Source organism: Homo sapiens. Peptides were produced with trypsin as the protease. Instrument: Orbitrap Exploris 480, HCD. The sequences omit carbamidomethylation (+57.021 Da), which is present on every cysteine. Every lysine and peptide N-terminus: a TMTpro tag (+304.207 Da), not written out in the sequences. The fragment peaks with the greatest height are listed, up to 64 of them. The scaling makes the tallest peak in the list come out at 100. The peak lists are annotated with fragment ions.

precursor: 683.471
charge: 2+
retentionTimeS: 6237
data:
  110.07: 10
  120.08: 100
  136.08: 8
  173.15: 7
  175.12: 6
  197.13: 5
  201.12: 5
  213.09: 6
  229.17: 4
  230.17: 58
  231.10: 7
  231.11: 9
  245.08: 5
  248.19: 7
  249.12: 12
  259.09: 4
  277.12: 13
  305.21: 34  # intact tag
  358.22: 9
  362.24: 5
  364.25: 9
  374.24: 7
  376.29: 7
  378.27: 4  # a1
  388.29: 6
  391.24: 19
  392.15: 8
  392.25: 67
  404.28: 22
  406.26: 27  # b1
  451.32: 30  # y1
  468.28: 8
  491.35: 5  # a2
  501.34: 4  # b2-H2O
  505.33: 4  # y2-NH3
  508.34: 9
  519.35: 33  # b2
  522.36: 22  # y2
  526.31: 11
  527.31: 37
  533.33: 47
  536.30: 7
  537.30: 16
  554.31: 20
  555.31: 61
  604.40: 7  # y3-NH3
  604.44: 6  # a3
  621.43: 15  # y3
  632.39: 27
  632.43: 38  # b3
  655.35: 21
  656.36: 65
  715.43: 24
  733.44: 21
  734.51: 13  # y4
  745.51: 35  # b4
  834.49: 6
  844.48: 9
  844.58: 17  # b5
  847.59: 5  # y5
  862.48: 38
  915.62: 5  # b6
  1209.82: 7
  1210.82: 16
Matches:
1. TLILVAK	almost certain
Intensity explained: 26%; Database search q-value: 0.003; Species: Homo sapiens; Residues the ladder does not order: none